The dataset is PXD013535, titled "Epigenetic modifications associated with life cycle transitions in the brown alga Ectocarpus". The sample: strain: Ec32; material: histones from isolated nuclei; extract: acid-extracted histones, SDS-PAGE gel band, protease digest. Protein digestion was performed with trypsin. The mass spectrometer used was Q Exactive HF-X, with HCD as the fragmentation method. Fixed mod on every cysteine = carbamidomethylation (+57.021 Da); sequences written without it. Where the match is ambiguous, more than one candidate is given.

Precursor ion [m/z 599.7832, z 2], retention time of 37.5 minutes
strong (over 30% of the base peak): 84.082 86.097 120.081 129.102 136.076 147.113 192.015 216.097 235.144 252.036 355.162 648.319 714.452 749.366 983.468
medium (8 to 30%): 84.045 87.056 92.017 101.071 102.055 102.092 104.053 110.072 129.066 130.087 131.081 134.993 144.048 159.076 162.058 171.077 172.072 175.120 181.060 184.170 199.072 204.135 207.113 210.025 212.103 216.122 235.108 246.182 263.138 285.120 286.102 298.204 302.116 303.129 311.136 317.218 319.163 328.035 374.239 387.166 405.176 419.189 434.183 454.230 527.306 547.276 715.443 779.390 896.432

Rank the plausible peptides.
TNSFTTIDDGK (99%)

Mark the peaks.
[(147.113, "y1"), (204.135, "y2"), (319.163, "y3"), (434.183, "y4"), (547.276, "y5"), (648.319, "y6"), (749.366, "y7"), (896.432, "y8"), (983.468, "y9"), (216.097, "b2"), (303.129, "b3"), (129.102, "y1-H2O"), (130.087, "y1-NH3"), (199.072, "b2-NH3"), (285.120, "b3-H2O"), (286.102, "b3-NH3"), (84.082, "K-NH3 immonium"), (86.097, "L/I immonium"), (87.056, "N immonium"), (120.081, "F immonium")]

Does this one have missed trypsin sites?
No, none.

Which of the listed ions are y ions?
y1, y2, y3, y4, y5, y6, y7, y8 and y9.

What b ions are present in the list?
b2 and b3.